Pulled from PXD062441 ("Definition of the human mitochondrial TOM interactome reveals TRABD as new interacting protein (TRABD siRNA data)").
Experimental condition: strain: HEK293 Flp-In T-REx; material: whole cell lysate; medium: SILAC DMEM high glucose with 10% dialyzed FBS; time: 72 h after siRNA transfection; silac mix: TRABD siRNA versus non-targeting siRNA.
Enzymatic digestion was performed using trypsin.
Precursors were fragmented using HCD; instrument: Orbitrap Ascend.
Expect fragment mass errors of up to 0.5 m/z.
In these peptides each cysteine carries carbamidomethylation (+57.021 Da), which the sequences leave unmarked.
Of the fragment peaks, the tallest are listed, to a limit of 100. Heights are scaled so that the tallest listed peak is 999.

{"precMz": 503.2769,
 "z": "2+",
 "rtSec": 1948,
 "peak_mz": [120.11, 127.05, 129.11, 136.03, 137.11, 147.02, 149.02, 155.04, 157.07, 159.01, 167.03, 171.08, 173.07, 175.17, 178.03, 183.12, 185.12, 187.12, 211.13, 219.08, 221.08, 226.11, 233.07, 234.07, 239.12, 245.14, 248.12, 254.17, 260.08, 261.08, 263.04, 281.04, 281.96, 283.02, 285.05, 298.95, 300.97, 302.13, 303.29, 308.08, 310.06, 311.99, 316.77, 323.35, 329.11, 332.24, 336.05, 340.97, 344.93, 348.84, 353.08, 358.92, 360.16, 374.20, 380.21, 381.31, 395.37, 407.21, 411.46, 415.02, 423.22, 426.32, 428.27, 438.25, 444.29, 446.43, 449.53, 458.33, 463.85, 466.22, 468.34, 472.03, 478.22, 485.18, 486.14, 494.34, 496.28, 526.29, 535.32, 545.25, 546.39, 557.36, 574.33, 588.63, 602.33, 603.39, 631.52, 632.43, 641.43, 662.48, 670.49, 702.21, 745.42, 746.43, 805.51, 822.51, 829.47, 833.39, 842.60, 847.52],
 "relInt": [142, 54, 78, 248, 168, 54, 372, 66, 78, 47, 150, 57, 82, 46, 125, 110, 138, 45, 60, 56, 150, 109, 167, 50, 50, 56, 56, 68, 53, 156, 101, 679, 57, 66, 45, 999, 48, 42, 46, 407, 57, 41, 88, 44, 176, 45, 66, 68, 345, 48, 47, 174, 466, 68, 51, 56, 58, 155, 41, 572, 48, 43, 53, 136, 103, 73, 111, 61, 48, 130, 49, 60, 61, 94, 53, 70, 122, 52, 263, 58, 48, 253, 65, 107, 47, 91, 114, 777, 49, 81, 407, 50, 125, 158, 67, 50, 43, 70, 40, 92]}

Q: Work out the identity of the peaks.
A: 155.04 y1 +K(+8.01), 226.11 y2 +A, 438.25 y4 +PD, 535.32 y5 +P, 632.43 y6 +P, 316.77 y6^2, 745.42 y7 +I, 842.60 y8 +P, 261.08 b2 +YP, 374.20 b3 +I, 833.39 b8-H2O, 233.07 a2

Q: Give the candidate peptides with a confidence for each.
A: YPIPPPDAK(+8.01)
Confidence: very strong, 99%
Alternative assignments: n/a

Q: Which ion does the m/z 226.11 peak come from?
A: The annotation at m/z 226.11 is y2, which stands for the last 2 residues (AK), charge 1+.

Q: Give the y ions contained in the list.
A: y1, y2, y4, y5, y6, y7 and y8.

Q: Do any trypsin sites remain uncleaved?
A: No missed cleavages.